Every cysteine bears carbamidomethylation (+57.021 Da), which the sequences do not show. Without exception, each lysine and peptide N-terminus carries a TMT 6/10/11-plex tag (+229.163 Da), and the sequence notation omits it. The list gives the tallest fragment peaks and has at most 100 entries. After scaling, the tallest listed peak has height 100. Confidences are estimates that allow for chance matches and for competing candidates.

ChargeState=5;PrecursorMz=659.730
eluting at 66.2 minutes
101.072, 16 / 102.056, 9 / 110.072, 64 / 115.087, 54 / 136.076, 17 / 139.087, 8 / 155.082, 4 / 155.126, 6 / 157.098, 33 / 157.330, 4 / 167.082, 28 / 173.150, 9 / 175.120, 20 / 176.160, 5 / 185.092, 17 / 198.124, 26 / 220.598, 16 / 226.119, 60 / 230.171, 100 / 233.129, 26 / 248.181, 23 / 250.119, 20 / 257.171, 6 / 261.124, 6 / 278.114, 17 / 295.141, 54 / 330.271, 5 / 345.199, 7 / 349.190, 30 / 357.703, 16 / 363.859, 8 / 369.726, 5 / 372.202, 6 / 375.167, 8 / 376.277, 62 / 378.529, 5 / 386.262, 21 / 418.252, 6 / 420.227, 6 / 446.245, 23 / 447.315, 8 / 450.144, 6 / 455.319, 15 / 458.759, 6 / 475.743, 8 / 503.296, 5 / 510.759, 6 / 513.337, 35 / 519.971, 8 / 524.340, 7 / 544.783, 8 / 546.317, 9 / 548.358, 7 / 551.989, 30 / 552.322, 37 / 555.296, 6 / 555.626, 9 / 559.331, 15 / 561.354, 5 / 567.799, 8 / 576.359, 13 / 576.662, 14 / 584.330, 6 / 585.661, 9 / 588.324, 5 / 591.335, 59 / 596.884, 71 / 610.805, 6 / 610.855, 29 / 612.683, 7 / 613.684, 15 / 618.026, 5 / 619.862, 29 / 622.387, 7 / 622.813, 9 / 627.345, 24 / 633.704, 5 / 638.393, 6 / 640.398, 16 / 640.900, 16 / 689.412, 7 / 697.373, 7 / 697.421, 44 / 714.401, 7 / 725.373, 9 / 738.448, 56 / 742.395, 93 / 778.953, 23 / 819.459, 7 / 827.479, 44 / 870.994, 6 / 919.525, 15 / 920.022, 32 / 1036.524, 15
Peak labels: 101.072 is Imm-Q, 110.072 is Imm-H, 136.076 is Imm-Y, 230.171 is cleaved tag, 257.171 is y2(2+), 345.199 is b1, 369.726 is y4(2+), 375.167 is int PYN, 376.277 is y1, 418.252 is a2, 446.245 is b2, 513.337 is y2, 548.358 is y5(2+), 551.989 is y10(3+), 552.322 is y10(3+) iso1, 559.331 is b3, 596.884 is y6(2+), 640.398 is y7(2+), 640.900 is y7(2+) iso1, 697.421 is y8(2+), 738.448 is y4, 742.395 is b5-98, 778.953 is y9(2+), 827.479 is y10(2+), 870.994 is y11(2+), 919.525 is y12(2+), 920.022 is y12(2+) iso1
Top candidate: DTLS[+79.9663]NPQS[+79.9663]PQPSPYNSPKPQHK
ID confidence: high
PTMs: phosphorylation on S4 and phosphorylation on S8
Elemental formula: C130[13C]12H225N34[15N]3O48P2
Monoisotopic mass: 3293.6092 Da
Intensity explained: 47%
Bond coverage: 14 of 21
From protein: E3 ubiquitin-protein ligase NEDD4-like (Nedd4l, Q8CFI0)
Protein's organism: Mus musculus
Neutral mass: 3293.614 Da

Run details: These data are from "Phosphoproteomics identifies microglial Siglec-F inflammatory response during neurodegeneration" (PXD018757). Derived from Mus musculus. Urea lysis, trypsin digestion, TMT 6/10-plex labelling, pTyr IP plus IMAC, pSer/pThr motif IP, high-pH fractionation, Fe-NTA; nanoLC-MS/MS on Q Exactive Plus/HF-X Orbitrap, HCD. Sample conditions: method: TMT labelled, phosphopeptide enrichment, LC-MS/MS. Protein cleavage by trypsin. Peptide fragmentation: HCD.